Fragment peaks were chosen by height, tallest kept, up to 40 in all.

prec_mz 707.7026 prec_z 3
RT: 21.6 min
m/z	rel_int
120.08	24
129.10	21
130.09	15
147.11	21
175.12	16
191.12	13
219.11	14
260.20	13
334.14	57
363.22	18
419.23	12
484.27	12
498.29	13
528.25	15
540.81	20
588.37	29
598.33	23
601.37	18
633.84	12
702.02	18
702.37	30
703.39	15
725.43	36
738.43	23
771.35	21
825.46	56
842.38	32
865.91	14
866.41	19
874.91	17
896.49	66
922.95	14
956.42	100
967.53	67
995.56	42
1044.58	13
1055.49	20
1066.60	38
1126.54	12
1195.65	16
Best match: (carb)-IMRPDDANVAGNVHGGTILK - confident, 99%
Modified residues: carbamylation on the N-terminus
Formula: C89H149N29O29S
Calculated mass: 2120.0797 Da
Mass error: +3.0 ppm
Matched intensity: 50%
From protein: Cytosolic acyl coenzyme A thioester hydrolase (ACOT7, O00154)
Peak assignments:
129.10	a1
130.09	y1-NH3
147.11	y1
260.20	y2
363.22	y7++
498.29	y10++
528.25	b9++
588.37	y6
702.02	prec-NH3+++
725.43	y7
771.35	b6
842.38	b7
865.91	b17-H2O++
866.41	b17-NH3++
874.91	b17++
956.42	b8
995.56	y10
1055.49	b9
1066.60	y11
1126.54	b10

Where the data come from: Organism of origin: Homo sapiens. Sample conditions: run type: fraction series; strain: HEK293; material: cells; fraction: 12. Protease used: trypsin. The method of fragmentation was HCD.